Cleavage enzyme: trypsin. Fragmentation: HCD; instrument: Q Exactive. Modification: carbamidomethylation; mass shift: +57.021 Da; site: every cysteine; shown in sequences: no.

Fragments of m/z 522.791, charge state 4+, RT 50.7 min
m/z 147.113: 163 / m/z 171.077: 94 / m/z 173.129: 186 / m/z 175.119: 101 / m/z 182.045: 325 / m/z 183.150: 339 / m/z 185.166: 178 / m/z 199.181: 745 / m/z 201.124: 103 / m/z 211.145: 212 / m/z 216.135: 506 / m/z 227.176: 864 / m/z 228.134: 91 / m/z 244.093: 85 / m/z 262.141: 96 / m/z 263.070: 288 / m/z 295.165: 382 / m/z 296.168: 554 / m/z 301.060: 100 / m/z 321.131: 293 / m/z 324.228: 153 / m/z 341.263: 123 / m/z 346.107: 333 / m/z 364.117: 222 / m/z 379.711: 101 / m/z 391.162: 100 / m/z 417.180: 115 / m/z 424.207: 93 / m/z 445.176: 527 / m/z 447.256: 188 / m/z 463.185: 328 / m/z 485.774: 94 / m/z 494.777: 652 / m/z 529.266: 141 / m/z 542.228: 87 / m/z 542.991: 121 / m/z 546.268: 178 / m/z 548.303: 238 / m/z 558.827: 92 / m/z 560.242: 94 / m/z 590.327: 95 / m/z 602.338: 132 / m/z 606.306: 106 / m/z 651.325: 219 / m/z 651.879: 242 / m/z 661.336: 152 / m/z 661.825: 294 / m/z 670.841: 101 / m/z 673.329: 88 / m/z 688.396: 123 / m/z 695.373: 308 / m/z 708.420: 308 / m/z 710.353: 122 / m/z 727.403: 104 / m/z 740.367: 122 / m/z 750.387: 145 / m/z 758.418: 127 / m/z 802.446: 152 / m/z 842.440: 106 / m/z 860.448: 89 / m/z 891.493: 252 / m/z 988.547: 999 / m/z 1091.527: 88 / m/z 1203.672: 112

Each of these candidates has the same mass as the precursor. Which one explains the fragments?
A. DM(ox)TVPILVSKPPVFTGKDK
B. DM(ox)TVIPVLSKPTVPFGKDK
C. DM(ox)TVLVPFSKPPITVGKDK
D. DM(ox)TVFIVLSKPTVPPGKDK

Candidate A.

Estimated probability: 99%
Fragment ions: 147.113 (y1), 262.141 (y2), 447.256 (y4), 548.303 (y5), 695.373 (y6), 891.493 (y8), 988.547 (y9), 494.777 (y9(2+)), 558.827 (y10(2+)), 1203.672 (y11), 602.338 (y11(2+)), 651.879 (y12(2+)), 708.420 (y13(2+)), 263.070 (b2), 364.117 (b3), 463.185 (b4), 560.242 (b5), 673.329 (b6), 485.774 (y9-18(2+)), 346.107 (b3-18), 445.176 (b4-18), 542.228 (b5-18), 590.327 (b11-18(2+)), 173.129 (int TV-28), 183.150 (int PI-28), 199.181 (int IL-28), 201.124 (int TV), 211.145 (int PI), 216.135 (int SK), 227.176 (int IL), 324.228 (int PIL)